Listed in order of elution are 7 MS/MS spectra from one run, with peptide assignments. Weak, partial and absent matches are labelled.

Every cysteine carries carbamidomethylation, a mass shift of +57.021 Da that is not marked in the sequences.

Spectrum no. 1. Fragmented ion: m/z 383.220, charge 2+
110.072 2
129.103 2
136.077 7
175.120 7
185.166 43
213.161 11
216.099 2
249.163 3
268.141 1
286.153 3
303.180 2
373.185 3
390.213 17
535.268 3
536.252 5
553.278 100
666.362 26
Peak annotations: y1+ +R 175.120, y2+ +Q 303.180, y3+ +S 390.213, y4+ +Y 553.278, y5+ +L 666.362, b2+ +VL 213.161, y2-NH3+ 286.153, y3-NH3+ 373.185, y4-H2O+ 535.268, y4-NH3+ 536.252, a2+ 185.166, internal SQ 216.099, Y immonium 136.077
What it could be:
1. VLYSQR [firm]
Source protein: E3 SUMO-protein ligase RanBP2 (RANBP2, P49792)
Residues: 2034-2039
Species: Homo sapiens

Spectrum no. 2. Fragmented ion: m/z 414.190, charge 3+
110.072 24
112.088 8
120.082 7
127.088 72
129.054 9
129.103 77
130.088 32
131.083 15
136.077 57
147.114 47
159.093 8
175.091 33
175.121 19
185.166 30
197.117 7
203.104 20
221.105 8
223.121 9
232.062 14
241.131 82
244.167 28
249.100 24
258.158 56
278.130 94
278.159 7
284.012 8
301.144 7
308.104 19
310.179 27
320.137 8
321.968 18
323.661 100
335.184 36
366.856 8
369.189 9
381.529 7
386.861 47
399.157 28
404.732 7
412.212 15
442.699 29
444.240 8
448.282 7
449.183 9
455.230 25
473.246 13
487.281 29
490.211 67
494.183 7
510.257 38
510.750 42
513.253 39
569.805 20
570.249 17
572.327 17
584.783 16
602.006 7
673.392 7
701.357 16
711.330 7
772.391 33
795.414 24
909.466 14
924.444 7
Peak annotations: y1+ +K 147.114, y2+ +Y 310.179, y3+ +Y 473.246, y5+ +EV 701.357, y6+ +A 772.391, y7+ +H 909.466, y7++ 455.230, y9++ +MQ 584.783, y1-H2O+ 129.103, y1-NH3+ 130.088, y8-H2O++ 510.257, y8-NH3++ 510.750, a2+ 175.091, H immonium 110.072, Y immonium 136.077
What it could be:
1. AMQHAEVYYK isolated at M+1 [fair]
2. AMQ[Deamidated]HAEVYYK [speculative]
Source protein: Protein PBDC1 (PBDC1, Q9BVG4)
Residues: 43-52
Species: Homo sapiens

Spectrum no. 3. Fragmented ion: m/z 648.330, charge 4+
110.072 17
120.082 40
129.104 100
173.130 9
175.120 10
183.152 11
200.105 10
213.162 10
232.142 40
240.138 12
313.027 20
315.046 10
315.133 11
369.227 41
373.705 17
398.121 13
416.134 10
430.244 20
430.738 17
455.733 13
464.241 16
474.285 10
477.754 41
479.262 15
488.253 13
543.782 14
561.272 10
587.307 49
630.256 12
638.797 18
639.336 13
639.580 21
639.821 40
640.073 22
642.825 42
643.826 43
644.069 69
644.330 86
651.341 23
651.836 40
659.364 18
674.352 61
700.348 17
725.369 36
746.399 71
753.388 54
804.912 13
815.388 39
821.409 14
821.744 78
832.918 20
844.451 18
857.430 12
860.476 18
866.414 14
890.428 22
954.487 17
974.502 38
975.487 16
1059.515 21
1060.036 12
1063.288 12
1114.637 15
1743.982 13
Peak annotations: y1+ +R 175.120, y2+ +G 232.142, y4+ +KN 474.285, y6+ +GQ 659.364, y7+ +S 746.399, y7++ 373.705, y8++ +I 430.244, y9+ +D 974.502, y11++ +AQ 587.307, y12++ +Q 651.341, y14++ +GF 753.388, y20++ 1059.515, y23+++ +SEK 821.409, b8++ 464.241, b16++ 866.414, y12-NH3++ 642.825, b8-NH3++ 455.733, b13-H2O++ 700.348, b16-H2O++ 857.430, prec-H2O++++ 643.826, prec-NH3++++ 644.069, internal AQD 315.133, F immonium 120.082
What it could be:
1. KSEKPLEN[Deamidated]GTGFQAQDISGQKNGR [good]
Source protein: E3 SUMO-protein ligase RanBP2 (RANBP2, P49792)
Residues: 1911-1934
Species: Homo sapiens

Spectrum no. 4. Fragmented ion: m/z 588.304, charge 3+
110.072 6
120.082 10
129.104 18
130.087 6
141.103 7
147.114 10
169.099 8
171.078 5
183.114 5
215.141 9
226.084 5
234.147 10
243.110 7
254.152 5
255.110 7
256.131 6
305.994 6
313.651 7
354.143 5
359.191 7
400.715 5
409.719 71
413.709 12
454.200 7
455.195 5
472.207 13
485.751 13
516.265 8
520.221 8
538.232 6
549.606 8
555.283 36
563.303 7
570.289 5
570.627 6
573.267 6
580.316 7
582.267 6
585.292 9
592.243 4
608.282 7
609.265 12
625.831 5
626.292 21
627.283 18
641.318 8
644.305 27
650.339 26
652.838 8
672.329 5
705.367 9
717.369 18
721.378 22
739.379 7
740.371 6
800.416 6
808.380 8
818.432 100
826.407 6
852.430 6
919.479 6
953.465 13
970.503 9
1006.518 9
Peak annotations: y1+ +K 147.114, y2+ +S 234.147, y5+ +SEI 563.303, y6+ +S 650.339, y7+ +A 721.378, y8+ +P 818.432, y8++ 409.719, y9+ +T 919.479, y10+ +S 1006.518, b2+ +QN 243.110, b5+ +QTT 573.267, b6+ +A 644.305, y1-H2O+ 129.104, y1-NH3+ 130.087, y8-H2O+ 800.416, y8-H2O++ 400.715, b2-NH3+ 226.084, b3-NH3+ 354.143, b4-NH3+ 455.195, b6-H2O+ 626.292, b6-NH3+ 627.283, b7-H2O+ 739.379, b8-H2O+ 826.407, internal PA-CO 141.103, internal PA 169.099, internal PAS 256.131, internal PASSE 472.207, internal PASSEI 585.292
What it could be:
1. QNQTTAISTPASSEISK [firm]
Source protein: E3 SUMO-protein ligase RanBP2 (RANBP2, P49792)
Residues: 1753-1769
Species: Homo sapiens

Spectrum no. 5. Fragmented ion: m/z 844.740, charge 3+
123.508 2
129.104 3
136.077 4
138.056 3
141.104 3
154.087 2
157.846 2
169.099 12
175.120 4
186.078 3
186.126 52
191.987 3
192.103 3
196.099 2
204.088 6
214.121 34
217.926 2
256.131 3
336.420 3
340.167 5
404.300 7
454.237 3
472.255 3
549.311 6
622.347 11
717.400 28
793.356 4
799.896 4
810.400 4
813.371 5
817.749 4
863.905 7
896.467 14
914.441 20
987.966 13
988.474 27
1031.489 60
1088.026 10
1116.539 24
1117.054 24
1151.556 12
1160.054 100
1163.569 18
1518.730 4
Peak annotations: y1+ +R 175.120, y5+ 622.347, y15++ 863.905, y16++ +T 914.441, y17++ +F 987.966, y18++ +S 1031.489, y19++ +I 1088.026, y20++ +G 1116.539, y21++ +S 1160.054, b2+ +NV 214.121, b4-H2O+ 340.167, b5-NH3+ 454.237, a2+ 186.126, internal SQQK 472.255, y17++ 13C 988.474
What it could be:
1. NVSGISFTENMGSSQQKN[Deamidated]SGFRR [tentative]
2. NVSGISFTEN[Deamidated]MGSSQQKNSGFRR [speculative]
3. NVSGISFTENMGSSQ[Deamidated]QKNSGFRR [speculative]
4. NVSGISFTENMGSSQQ[Deamidated]KNSGFRR [speculative]
Source protein: E3 SUMO-protein ligase RanBP2 (RANBP2, P49792)
Residues: 1105-1127
Species: Homo sapiens

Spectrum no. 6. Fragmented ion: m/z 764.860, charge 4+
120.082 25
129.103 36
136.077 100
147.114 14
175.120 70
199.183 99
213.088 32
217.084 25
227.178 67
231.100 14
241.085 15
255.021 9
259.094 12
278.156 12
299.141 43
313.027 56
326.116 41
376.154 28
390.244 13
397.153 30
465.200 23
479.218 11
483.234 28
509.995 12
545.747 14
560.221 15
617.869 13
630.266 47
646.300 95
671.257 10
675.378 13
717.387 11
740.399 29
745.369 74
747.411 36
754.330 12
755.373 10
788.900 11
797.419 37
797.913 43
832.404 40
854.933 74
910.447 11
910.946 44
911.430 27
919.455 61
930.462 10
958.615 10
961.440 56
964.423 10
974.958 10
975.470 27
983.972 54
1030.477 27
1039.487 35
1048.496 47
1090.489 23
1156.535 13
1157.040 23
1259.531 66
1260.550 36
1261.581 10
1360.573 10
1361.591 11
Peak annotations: y1+ +K 147.114, y9+ 958.615, y11++ +FE 617.869, y12++ +D 675.378, y14++ +DE 797.419, y15++ +D 854.933, y16++ +E 919.455, y17++ +E 983.972, y18++ +E 1048.496, y20++ +SE 1156.535, b4+ 483.234, b5+ +Y 646.300, b6+ +V 745.369, b7+ +S 832.404, b8+ +E 961.440, b9+ +E 1090.489, b9++ 545.747, y1-H2O+ 129.103, y14-NH3++ 788.900, y16-H2O++ 910.447, y16-NH3++ 910.946, y17-H2O++ 974.958, y17-NH3++ 975.470, y18-H2O++ 1039.487, internal PD 213.088, internal SE 217.084, internal ET 231.100, internal EE-H2O 241.085, internal EE 259.094, internal PDY 376.154, internal DYVS 465.200, internal YVSE 479.218, F immonium 120.082, Y immonium 136.077, y14++ 13C 797.913, y20++ 13C 1157.040
What it could be:
1. NRPDYVSEEEEDDEDFETAVKKLNGK [firm]
Source protein: E3 SUMO-protein ligase RanBP2 (RANBP2, P49792)
Residues: 2662-2687
Species: Homo sapiens

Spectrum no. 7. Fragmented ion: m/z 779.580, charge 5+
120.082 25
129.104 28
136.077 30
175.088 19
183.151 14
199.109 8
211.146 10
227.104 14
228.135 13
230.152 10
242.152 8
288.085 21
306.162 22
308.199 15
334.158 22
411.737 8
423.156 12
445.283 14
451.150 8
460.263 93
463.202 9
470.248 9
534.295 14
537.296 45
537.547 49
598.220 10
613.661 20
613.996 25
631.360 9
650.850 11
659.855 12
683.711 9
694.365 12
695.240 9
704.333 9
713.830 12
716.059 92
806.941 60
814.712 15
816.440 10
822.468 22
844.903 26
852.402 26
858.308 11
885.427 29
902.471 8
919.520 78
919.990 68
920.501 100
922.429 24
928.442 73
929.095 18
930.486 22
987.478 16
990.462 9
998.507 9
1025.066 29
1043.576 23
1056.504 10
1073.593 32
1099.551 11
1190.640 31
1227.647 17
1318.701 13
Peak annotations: y4+ 470.248, y8+ 822.468, y8++ 411.737, y9+ +P 919.520, y9++ 460.263, y15++ 806.941, y17++ +PE 919.990, y17+++ 613.661, y19++ +PL 1025.066, y19+++ 683.711, y20++ +P 1073.593, y20+++ 716.059, y30+++ 1099.551, b3+ +GDD 288.085, b4+ +Y 451.150, b5+ +F 598.220, b6-NH3+ 695.240, b7-NH3+ 858.308, a4+ 423.156, internal PL-CO 183.151, internal PE-CO 199.109, internal PL 211.146, internal PE 227.104, internal VQ 228.135, internal TK 230.152, internal PPL 308.199, internal PPLPE 534.295, internal PGYFTK 694.365, F immonium 120.082, Y immonium 136.077, y17+++ 13C 613.996
What it could be:
1. GDDYFNYN[Deamidated]VQQTSTNPPLPEPGYFTKPPIAAHASR [speculative]
2. GDDYFNYNVQQTSTN[Deamidated]PPLPEPGYFTKPPIAAHASR [speculative]
3. GDDYFN[Deamidated]YNVQQTSTNPPLPEPGYFTKPPIAAHASR [speculative]
4. GDDYFNYNVQ[Deamidated]QTSTNPPLPEPGYFTKPPIAAHASR [speculative]

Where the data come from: Taxonomy: Homo sapiens. Cleaved with trypsin. Fragment ions were generated by HCD.